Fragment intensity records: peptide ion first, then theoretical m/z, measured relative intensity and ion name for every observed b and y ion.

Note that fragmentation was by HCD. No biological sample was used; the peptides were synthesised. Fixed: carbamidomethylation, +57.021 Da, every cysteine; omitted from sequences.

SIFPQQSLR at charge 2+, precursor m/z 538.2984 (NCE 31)
175.119  4 (y1+)
201.123  30 (b2+)
288.203  1 (y2+)
316.180  2 (y5++)
348.192  3 (b3+)
364.706  66 (y6++)
375.235  5 (y3+)
438.240  35 (y7++)
503.294  11 (y4+)
631.352  14 (y5+)
728.405  100 (y6+)
875.473  39 (y7+)

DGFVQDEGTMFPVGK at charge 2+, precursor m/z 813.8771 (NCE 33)
147.113  3 (y1+)
173.056  4 (b2+)
204.134  33 (y2+)
303.203  6 (y3+)
320.124  72 (b3+)
400.255  100 (y4+)
419.193  10 (b4+)
547.251  1 (b5+)
547.324  20 (y5+)
678.364  6 (y6+)
779.412  3 (y7+)
791.321  3 (b7+)
836.433  12 (y8+)
965.476  7 (y9+)
1080.503  16 (y10+)
1208.562  11 (y11+)
1307.630  4 (y12+)

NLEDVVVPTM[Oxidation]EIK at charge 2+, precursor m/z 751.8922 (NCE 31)
147.113  3 (y1+)
228.134  39 (b2+)
260.197  3 (y2+)
357.177  20 (b3+)
389.239  2 (y3+)
472.204  31 (b4+)
536.275  3 (y4+)
571.272  17 (b5+)
637.323  3 (y5+)
734.375  100 (y6+)
833.444  45 (y7+)
932.512  45 (y8+)
1031.581  12 (y9+)
1146.608  20 (y10+)
1275.650  16 (y11+)

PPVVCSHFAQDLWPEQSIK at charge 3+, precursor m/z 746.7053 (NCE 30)
147.113  8 (y1+)
195.113  1 (b2+)
260.197  6 (y2+)
294.181  6 (b3+)
347.229  8 (y3+)
351.195  2 (y6++)
389.189  30 (b7++)
393.250  3 (b4+)
462.723  22 (b8++)
475.287  9 (y4+)
498.242  17 (b9++)
553.280  2 (b5+)
562.271  12 (b10++)
604.330  2 (y5+)
619.785  100 (b11++)
640.312  2 (b6+)
676.327  24 (b12++)
701.383  96 (y6+)
769.366  9 (b13++)
777.371  23 (b7+)
843.418  2 (y14++)
887.462  34 (y7+)
923.433  2 (y15++)
924.440  7 (b8+)
972.967  5 (y16++)
995.477  5 (b9+)
1000.546  11 (y8+)
1022.501  3 (y17++)
1071.028  8 (y18++)
1115.573  13 (y9+)
1238.562  2 (b11+)
1243.632  5 (y10+)
1314.669  9 (y11+)
1351.646  5 (b12+)

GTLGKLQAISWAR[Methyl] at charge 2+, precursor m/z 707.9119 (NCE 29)
159.076  2 (b2+)
189.135  14 (y1+)
260.172  5 (y2+)
272.160  2 (b3+)
329.182  12 (b4+)
446.251  7 (y3+)
457.277  9 (b5+)
533.283  31 (y4+)
543.825  24 (y9++)
570.361  32 (b6+)
572.335  41 (y10++)
628.877  22 (y11++)
646.367  22 (y5+)
698.420  11 (b7+)
717.404  49 (y6+)
769.457  5 (b8+)
845.463  84 (y7+)
882.541  7 (b9+)
958.547  100 (y8+)
969.573  3 (b10+)
1086.642  10 (y9+)
1143.663  24 (y10+)
1256.747  2 (y11+)

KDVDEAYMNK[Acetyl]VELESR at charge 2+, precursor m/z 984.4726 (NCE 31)
175.119  12 (y1+)
244.129  23 (b2+)
262.151  30 (y2+)
343.198  19 (b3+)
391.194  14 (y3+)
458.225  27 (b4+)
504.278  26 (y4+)
587.267  14 (b5+)
633.320  36 (y5+)
658.304  28 (b6+)
732.389  33 (y6+)
821.368  23 (b7+)
902.494  24 (y7+)
952.408  13 (b8+)
1016.537  58 (y8+)
1147.578  81 (y9+)
1310.641  100 (y10+)
1381.678  66 (y11+)
1464.667  4 (b12+)
1510.721  46 (y12+)
1625.748  32 (y13+)
1839.843  11 (y15+)

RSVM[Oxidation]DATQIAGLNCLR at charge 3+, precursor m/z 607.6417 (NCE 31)
175.119  33 (y1+)
288.203  17 (y2+)
303.139  4 (b5++)
338.184  3 (y5++)
338.658  11 (b6++)
343.209  2 (b3+)
389.182  17 (b7++)
448.234  4 (y3+)
453.211  5 (b8++)
490.244  14 (b4+)
509.753  3 (b9++)
545.271  4 (b10++)
562.277  29 (y4+)
605.271  24 (b5+)
675.361  15 (y5+)
676.308  32 (b6+)
732.382  99 (y6+)
777.356  17 (b7+)
803.419  100 (y7+)
905.415  78 (b8+)
916.503  28 (y8+)
1018.499  9 (b9+)
1044.562  3 (y9+)

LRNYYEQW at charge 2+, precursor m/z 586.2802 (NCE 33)
205.097  50 (y1+)
270.192  6 (b2+)
333.156  5 (y2+)
355.685  1 (b5++)
384.235  7 (b3+)
420.206  3 (b6++)
547.299  35 (b4+)
710.362  62 (b5+)
839.405  100 (b6+)
967.463  67 (b7+)

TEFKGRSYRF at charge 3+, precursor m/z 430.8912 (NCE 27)
231.098  11 (b2+)
393.206  6 (y6++)
457.254  23 (y7++)
530.788  100 (y8++)
572.283  2 (y4+)
595.309  24 (y9++)

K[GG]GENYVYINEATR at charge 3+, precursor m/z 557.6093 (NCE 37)
175.119  19 (y1+)
276.167  7 (y2+)
300.167  4 (b2+)
347.204  25 (y3+)
353.661  1 (b5++)
429.209  12 (b3+)
476.246  21 (y4+)
543.252  31 (b4+)
590.289  100 (y5+)
703.373  56 (y6+)
706.315  70 (b5+)
805.384  27 (b6+)
866.437  97 (y7+)
965.505  4 (y8+)
968.447  8 (b7+)

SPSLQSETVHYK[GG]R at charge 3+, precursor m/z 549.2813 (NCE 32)
175.119  17 (y1+)
185.092  54 (b2+)
272.124  17 (b3+)
359.193  35 (y4++)
385.208  3 (b4+)
408.727  6 (y5++)
417.257  18 (y2+)
459.251  12 (y6++)
513.267  5 (b5+)
523.773  7 (y7++)
567.289  59 (y8++)
580.320  59 (y3+)
600.299  2 (b6+)
631.318  42 (y9++)
687.860  41 (y10++)
717.379  69 (y4+)
731.376  100 (y11++)
736.362  5 (b12++)
779.902  6 (y12++)
816.448  19 (y5+)
917.495  21 (y6+)
1046.538  12 (y7+)
1133.570  29 (y8+)
1261.628  5 (y9+)

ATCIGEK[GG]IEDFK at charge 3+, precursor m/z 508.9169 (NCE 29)
147.113  25 (y1+)
173.092  37 (b2+)
294.181  100 (y2+)
326.171  3 (y5++)
333.123  17 (b3+)
409.208  25 (y3+)
446.207  3 (b4+)
447.240  15 (y6++)
511.761  11 (y7++)
538.251  54 (y4+)
540.272  28 (y8++)
596.814  31 (y9++)
632.271  4 (b6+)
651.335  61 (y5+)
676.829  41 (y10++)
727.353  14 (y11++)
874.409  5 (b7+)
893.473  17 (y6+)
1022.515  10 (y7+)
1079.537  61 (y8+)
1192.621  10 (y9+)

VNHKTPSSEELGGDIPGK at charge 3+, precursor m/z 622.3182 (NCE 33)
147.113  6 (y1+)
204.134  11 (y2+)
214.119  4 (b2+)
301.187  100 (y3+)
351.178  8 (b3+)
378.716  3 (y8++)
382.706  2 (b7++)
414.271  13 (y4+)
426.222  1 (b8++)
479.272  4 (b4+)
490.743  6 (b9++)
529.298  2 (y5+)
555.265  19 (b10++)
580.320  10 (b5+)
586.320  9 (y6+)
611.807  6 (b11++)
640.318  2 (b12++)
643.341  51 (y7+)
726.342  10 (b14++)
756.425  17 (y8+)
757.888  2 (y15++)
826.418  2 (y16++)
851.437  1 (b8+)
885.468  7 (y9+)
980.480  3 (b9+)
1014.510  2 (y10+)
1101.542  2 (y11+)
1109.522  5 (b10+)
1285.627  1 (y13+)

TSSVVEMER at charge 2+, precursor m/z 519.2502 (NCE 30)
175.119  12 (y1+)
189.087  26 (b2+)
276.119  5 (b3+)
304.162  4 (y2+)
332.160  5 (y5++)
375.187  4 (b4+)
381.694  1 (y6++)
435.202  16 (y3+)
564.245  47 (y4+)
663.313  100 (y5+)
762.381  30 (y6+)
849.413  77 (y7+)
936.445  12 (y8+)